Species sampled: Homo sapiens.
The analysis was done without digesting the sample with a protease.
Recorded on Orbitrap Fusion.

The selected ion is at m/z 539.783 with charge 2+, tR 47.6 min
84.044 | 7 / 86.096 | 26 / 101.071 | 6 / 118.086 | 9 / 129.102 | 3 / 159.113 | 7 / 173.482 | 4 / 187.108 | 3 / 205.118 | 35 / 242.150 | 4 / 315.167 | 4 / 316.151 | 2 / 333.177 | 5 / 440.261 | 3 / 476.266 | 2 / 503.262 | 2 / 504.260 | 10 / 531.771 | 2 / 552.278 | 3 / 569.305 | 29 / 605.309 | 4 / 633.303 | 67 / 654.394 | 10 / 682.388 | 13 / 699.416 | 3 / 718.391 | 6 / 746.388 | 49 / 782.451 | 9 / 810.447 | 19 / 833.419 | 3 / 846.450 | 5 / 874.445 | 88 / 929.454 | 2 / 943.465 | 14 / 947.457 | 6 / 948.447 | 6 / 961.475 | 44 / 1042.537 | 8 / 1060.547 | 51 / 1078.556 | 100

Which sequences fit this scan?
RM(ox)SIELQSV
Confidence: 99%

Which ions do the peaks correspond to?
118.09 y1 +V | 205.12 y2 +S | 333.18 y3 +Q | 504.26 b4 | 633.30 b5 +E | 746.39 b6 +L | 874.45 b7 +Q | 961.48 b8 +S | 187.11 y2-18 | 315.17 y3-18 | 316.15 y3-17 | 440.26 b4-64 | 569.31 b5-64 | 682.39 b6-64 | 810.45 b7-64 | 943.47 b8-18 | 476.27 a4 | 605.31 a5 | 718.39 a6 | 846.45 a7 | 1078.56 precursor | 242.15 int(LQ) | 84.04 Imm-E-18 | 86.10 Imm-L/I | 101.07 Imm-Q

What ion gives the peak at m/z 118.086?
You are looking at y1 at m/z 118.086, which corresponds to the last residue (V), charge 1+.

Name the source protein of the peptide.
Spindle assembly abnormal protein 6 homolog (SASS6, Q6UVJ0), residues 27 to 35.

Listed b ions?
b4, b5, b6, b7 and b8.